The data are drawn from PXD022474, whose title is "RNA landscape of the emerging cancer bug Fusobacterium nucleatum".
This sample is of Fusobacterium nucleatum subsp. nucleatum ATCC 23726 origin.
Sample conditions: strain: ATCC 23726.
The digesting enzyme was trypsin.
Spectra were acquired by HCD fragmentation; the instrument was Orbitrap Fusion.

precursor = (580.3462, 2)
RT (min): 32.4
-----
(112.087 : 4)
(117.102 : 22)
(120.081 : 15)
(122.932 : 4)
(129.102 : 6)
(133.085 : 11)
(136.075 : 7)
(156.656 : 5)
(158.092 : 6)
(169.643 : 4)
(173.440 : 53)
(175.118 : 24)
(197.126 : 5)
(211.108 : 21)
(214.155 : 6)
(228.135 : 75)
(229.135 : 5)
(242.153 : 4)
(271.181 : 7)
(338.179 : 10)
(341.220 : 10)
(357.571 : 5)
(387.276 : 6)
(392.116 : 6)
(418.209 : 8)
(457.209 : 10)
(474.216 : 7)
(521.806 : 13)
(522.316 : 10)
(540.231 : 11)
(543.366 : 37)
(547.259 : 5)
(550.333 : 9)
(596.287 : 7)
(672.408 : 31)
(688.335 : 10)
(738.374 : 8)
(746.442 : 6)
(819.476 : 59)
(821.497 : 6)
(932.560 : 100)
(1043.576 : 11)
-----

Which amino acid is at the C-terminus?
R, arginine.

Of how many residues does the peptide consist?
10 residues long.

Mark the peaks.
175.118 (y1 +R), 387.276 (y3 +VI), 543.366 (y5 +GV), 672.408 (y6 +E), 819.476 (y7 +F), 932.560 (y8 +L), 228.135 (b2 +VQ), 341.220 (b3 +L), 158.092 (y1-NH3), 271.181 (y2-NH3), 1043.576 (y9-NH3), 521.806 (y9-H2O^2), 211.108 (b2-NH3), 214.155 (QL-CO internal), 242.153 (QL internal), 112.087 (immonium R-NH3), 120.081 (immonium F)

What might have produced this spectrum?
VQLFEGVVIR (prob. 99%)